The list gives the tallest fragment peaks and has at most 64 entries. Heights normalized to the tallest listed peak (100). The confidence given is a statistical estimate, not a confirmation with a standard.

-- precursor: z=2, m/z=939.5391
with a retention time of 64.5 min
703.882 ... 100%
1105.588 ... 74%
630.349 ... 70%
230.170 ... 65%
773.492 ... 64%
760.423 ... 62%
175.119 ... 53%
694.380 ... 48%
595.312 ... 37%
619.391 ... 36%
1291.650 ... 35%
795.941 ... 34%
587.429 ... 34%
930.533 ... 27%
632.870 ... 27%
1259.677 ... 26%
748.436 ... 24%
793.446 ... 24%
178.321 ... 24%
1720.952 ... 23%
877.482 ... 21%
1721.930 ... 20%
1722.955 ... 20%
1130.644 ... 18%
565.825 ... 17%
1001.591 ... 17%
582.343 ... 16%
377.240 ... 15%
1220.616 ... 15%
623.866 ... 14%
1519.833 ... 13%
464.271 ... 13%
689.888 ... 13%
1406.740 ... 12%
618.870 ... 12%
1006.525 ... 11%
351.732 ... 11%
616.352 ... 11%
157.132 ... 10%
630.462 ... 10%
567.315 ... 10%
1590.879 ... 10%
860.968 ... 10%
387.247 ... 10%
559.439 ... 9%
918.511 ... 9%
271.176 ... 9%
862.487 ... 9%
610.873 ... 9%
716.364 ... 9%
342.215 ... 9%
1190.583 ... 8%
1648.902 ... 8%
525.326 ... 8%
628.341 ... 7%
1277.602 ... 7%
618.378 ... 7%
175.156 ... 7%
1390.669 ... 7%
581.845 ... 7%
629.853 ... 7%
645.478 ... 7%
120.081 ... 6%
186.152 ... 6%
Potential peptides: {"(+229.16)-K(+229.16)ADVEEEFLALR": 0.99}
Chemical formula: C79[13C]8H142N18[15N]2O25
Monoisotopic mass: 1877.0664 Da
Protein match: Proliferation marker protein Ki-67 (MKI67, P46013)
Organism: Homo sapiens
Residues whose order the peaks leave open: none
Peak labels:
120.081,F immonium
175.119,y1
230.170,whole tag
271.176,y2-NH3
342.215,y3-NH3
559.439,a1
565.825,b6(2+)
587.429,b1
619.391,y5
630.349,b7(2+)
703.882,b8(2+)
748.436,y6
760.423,b9(2+)
773.492,b3
795.941,b10(2+)
877.482,y7
930.533,precursor-H2O(2+)
1006.525,y8
1105.588,y9
1130.644,b6
1220.616,y10
1259.677,b7
1291.650,y11
1406.740,b8
1519.833,b9
1590.879,b10

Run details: The analysed material came from Homo sapiens. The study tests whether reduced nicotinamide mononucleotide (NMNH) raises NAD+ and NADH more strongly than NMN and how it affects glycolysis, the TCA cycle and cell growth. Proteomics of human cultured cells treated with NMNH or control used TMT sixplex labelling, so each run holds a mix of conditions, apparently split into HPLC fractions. Conditions of this sample: material: cultured cells. Digestion of the proteins employed trypsin. The measurements used Orbitrap Fusion Lumos as the mass spectrometer and HCD for fragmentation.